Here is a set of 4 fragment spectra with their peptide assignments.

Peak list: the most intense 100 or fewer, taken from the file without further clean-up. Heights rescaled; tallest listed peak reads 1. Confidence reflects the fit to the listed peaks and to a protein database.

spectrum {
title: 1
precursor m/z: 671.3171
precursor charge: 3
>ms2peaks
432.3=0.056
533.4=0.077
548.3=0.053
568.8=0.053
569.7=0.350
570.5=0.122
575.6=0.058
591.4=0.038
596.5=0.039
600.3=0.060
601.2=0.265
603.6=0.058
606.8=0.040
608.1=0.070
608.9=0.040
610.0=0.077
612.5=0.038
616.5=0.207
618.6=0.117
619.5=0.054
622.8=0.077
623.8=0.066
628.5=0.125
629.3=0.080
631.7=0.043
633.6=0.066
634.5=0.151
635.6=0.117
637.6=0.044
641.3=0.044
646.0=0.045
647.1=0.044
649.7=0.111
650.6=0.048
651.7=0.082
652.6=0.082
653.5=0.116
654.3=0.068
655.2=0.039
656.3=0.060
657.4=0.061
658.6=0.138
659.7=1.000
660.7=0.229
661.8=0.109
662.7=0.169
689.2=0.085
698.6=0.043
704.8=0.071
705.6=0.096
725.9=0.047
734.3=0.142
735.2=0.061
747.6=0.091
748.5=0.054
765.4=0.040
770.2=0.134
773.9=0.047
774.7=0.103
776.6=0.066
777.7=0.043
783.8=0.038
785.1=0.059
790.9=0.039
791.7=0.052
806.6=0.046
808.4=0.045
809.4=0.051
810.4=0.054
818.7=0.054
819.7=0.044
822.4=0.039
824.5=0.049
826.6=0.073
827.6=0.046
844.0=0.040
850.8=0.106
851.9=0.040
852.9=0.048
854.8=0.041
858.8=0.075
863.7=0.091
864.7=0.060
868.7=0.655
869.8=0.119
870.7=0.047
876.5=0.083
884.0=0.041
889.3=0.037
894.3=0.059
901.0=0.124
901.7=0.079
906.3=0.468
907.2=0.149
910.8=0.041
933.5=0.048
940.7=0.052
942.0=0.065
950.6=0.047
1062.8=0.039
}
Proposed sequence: ISFENGVEWSSTGGEASVR
Confidence: 99%
Calculated monoisotopic mass: 2010.9283 Da
Peak annotations: b5 591.4; y6-NH3 601.2; y6 or b11^2 618.6; b8 876.5; y17^2 906.3

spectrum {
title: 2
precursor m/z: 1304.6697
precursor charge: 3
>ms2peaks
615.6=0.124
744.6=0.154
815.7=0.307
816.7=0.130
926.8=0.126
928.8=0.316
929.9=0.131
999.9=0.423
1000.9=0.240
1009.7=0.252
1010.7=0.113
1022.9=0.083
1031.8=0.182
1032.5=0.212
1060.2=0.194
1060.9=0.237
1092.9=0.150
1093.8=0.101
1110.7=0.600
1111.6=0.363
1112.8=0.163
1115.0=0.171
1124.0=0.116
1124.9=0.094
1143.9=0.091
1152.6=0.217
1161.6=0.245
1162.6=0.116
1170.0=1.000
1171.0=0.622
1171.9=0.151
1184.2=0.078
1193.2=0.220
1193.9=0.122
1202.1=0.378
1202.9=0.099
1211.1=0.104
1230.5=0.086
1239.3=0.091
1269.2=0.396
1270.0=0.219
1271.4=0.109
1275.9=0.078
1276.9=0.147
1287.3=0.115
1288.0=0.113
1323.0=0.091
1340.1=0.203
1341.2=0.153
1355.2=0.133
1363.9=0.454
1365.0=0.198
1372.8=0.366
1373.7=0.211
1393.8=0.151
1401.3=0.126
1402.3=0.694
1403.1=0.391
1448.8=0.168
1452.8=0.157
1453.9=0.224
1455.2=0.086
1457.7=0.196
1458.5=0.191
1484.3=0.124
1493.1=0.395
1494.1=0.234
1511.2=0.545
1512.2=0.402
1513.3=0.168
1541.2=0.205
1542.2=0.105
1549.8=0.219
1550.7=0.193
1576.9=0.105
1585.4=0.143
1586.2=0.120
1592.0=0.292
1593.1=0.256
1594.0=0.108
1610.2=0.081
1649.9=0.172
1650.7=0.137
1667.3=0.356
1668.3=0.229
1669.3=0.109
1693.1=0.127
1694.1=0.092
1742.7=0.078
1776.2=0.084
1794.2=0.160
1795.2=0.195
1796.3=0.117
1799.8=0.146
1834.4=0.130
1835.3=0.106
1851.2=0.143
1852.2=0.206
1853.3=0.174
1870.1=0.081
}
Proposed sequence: TPGHPENFETPGVEVTTGPLGQGVGNAVGLALAEANLAAR
Confidence: 99%
Calculated monoisotopic mass: 3910.9813 Da
Peak annotations: y6 615.6; y7 744.6; y8 815.7; y8 M+1 816.7; y20^2 926.8; y9 928.8; y9 M+1 929.9; y10 999.9; y10 M+1 1000.9; b9 1009.7; b9 M+1 1010.7; b10 or y24^2 1110.7; b22^2 1124.0; y25^2 1161.6; y12 1170.0; y12 M+1 1171.0; y26^2 1211.1; b25^2 1230.5; y13 1269.2; y13 M+1 1270.0; b27^2 or y14-NH3 1323.0; y14 1340.1; y14 M+1 1341.2; b13 1363.9; b13 M+1 1365.0; y30^2 1402.3; b31^2 1493.1; y16 1511.2; y16 M+1 1512.2; b15 1592.0; b15 M+1 1593.1; y17 1610.2; y18 1667.3; y18 M+1 1668.3; b16 1693.1; b16 M+1 1694.1; b17 1794.2; y19 1795.2; y19 M+1 1796.3; b18 1851.2; y20 1852.2; y20 M+1 1853.3

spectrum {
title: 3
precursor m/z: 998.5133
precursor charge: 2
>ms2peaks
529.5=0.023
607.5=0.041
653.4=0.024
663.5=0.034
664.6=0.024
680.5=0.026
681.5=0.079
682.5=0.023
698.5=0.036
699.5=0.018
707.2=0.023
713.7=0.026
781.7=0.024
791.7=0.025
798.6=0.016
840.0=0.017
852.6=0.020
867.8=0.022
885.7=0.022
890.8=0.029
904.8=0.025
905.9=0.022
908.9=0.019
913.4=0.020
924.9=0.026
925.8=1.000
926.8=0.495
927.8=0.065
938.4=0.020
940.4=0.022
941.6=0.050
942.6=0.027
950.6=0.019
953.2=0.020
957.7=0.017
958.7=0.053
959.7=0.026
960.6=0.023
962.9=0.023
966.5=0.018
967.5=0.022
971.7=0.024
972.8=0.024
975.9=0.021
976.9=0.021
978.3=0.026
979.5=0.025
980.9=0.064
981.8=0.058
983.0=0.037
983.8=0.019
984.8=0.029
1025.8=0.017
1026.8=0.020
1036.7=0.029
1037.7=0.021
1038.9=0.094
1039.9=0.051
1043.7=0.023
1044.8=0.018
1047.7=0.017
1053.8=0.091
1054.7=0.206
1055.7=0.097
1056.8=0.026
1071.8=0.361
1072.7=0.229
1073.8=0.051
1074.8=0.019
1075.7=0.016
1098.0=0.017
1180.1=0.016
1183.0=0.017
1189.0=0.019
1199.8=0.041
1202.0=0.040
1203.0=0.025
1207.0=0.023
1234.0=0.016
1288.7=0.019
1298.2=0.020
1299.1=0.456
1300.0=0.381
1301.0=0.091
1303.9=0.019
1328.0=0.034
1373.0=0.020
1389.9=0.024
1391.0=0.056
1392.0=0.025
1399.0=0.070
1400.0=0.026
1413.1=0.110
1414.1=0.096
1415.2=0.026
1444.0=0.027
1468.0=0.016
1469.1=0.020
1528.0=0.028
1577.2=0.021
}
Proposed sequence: GESFYNPYIPDAIQILR
Confidence: 99%
Calculated monoisotopic mass: 1995.0102 Da
Peak annotations: y4 529.5; b6-H2O 680.5; b6-NH3 681.5; b6-NH3 M+1 682.5; b6 698.5; b6 M+1 699.5; y6 713.7; y8 925.8; y8 M+1 926.8; b8-NH3 941.6; b8-NH3 M+1 942.6; b8 958.7; b8 M+1 959.7; y9 1038.9; y9 M+1 1039.9; b9-H2O 1053.8; b9-NH3 1054.7; b9-NH3 M+1 1055.7; b9 1071.8; b9 M+1 1072.7; y10 1202.0; y10 M+1 1203.0; y11 1299.1; y11 M+1 1300.0; y12 1413.1; y12 M+1 1414.1

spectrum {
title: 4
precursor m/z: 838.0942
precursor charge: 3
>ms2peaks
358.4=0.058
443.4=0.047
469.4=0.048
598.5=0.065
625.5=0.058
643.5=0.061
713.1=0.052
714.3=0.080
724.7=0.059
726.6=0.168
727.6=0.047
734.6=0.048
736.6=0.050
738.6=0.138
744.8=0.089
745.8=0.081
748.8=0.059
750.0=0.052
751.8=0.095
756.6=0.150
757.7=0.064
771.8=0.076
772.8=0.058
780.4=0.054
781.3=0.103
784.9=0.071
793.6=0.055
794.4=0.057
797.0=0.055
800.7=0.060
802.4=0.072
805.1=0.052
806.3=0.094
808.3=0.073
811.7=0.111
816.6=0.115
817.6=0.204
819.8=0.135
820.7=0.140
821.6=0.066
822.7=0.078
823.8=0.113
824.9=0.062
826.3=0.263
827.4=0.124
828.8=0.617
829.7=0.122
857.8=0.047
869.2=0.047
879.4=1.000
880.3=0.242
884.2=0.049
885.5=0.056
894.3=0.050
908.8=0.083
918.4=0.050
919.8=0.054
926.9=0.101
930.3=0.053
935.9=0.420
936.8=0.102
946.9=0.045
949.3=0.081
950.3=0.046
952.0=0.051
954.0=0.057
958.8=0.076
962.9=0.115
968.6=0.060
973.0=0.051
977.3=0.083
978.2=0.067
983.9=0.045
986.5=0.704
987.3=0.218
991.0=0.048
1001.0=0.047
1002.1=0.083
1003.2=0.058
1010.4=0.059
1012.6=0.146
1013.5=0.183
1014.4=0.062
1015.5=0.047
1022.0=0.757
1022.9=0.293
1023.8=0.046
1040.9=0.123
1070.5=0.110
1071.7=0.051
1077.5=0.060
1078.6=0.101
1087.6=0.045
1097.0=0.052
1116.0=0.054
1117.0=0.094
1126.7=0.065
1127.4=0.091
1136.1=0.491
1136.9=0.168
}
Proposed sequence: LEDIATLTPSKIDEM[Oxidation]IQEFFR
Confidence: 99%
Calculated monoisotopic mass: 2511.2567 Da
Peak annotations: b3 358.4; y3 469.4; y4 598.5; b6 643.5; y5 726.6; y5 M+1 727.6; b7-H2O 738.6; b7 756.6; b7 M+1 757.7; y13^2 828.8; y14^2 879.4; y15^2 935.9; b17-H2O^2 949.3; y7-H2O 968.6; y7 or y16^2 986.5; y17^2 1022.0; y19^2 1136.1

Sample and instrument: Species of origin: Selaginella moellendorffii. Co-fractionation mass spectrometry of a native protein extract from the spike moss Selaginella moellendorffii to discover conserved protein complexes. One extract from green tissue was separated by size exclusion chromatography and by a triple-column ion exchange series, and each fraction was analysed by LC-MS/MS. Enzyme used for proteolysis: trypsin. These spectra were measured on Orbitrap Fusion Lumos. Fragment tolerance: 0.5 m/z.